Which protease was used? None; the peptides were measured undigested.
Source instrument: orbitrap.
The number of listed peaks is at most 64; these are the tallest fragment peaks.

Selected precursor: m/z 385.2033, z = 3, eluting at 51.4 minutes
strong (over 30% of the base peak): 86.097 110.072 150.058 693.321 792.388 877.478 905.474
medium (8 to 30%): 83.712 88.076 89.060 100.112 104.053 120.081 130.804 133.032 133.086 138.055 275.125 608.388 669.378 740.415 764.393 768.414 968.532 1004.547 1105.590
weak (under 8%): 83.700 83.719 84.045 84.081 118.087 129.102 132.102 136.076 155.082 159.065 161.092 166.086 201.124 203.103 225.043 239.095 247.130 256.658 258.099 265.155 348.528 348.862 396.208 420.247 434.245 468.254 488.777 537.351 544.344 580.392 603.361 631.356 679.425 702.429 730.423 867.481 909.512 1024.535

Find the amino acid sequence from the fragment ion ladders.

The 3+ precursor at m/z 385.2033 corresponds to a neutral mass of 1152.588 Da.

b-ion ladder, read starting at the N-terminus, from a single proton (1.007):
b2 275.125: +274.118 = a gap consistent with H + H
b? 693.321: +418.196 = a gap of unknown composition
b? 792.388: +99.067 = V
b? 905.474: +113.086 = L/I
b? 1004.547: +99.073 = V
From: last b ion; to: whole peptide (MH+ - H2O); difference: 131.04 = M

So far the sequence reads {274.118}{418.196}VLVM, with masses in place of the unread parts. L stands for leucine or isoleucine, which have the same mass.

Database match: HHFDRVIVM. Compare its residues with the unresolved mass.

274.118: HH, 274.118 by calculation
418.196: FDR, 418.196 by calculation
Peptide mass: 1152.586 Da (calculated).

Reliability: 98%
Identified fragments: 150.058 [y1]; 275.125 [b2]; 693.321 [b5]; 792.388 [b6]; 905.474 [b7]; 1004.547 [b8]; 247.130 [a2]; 764.393 [a6]; 877.478 [a7]; 86.097 [L/I immonium]; 104.053 [M immonium]; 110.072 [H immonium]; 120.081 [F immonium]